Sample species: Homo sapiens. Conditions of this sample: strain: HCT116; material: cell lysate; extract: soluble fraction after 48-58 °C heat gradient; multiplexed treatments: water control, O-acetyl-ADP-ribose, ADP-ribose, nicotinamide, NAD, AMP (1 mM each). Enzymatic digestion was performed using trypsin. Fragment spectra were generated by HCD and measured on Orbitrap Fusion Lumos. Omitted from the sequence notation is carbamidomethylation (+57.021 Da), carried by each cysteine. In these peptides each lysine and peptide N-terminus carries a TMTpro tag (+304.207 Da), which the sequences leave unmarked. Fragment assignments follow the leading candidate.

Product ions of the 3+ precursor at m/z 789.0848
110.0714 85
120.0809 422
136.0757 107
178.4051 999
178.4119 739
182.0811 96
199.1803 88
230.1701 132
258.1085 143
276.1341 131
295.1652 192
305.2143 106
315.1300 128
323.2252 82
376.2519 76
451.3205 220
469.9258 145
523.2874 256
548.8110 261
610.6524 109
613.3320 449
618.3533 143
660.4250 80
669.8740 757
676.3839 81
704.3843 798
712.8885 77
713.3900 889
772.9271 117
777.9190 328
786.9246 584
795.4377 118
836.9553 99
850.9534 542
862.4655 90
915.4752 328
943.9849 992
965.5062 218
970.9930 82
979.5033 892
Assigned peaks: {"120.0809": "Imm-F", "136.0757": "Imm-Y", "182.0811": "y1", "258.1085": "int. QE", "276.1341": "int. FQ", "295.1652": "y2", "305.2143": "cleaved tag", "315.1300": "int. QEG", "548.8110": "b4++", "613.3320": "b5++", "669.8740": "b6++", "704.3843": "b7-H2O++", "713.3900": "b7++", "777.9190": "b8-H2O++", "786.9246": "b8++", "850.9534": "b9++", "915.4752": "b10++", "943.9849": "b11++", "970.9930": "b12-NH3++", "979.5033": "b12++"}
Proposed sequence: DKEDELSFQEGAIIY - very high, 99%
PTMs: only the fixed ones | Chemical formula: C94[13C]14H167N19[15N]4O35 | Monoisotopic mass: 2364.2346 Da | Precursor error: -0.9 ppm | Intensity explained: 68% | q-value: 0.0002 | Organism: Homo sapiens | Measured neutral mass: 2364.233 Da | Cleavage: one end was not made by the enzyme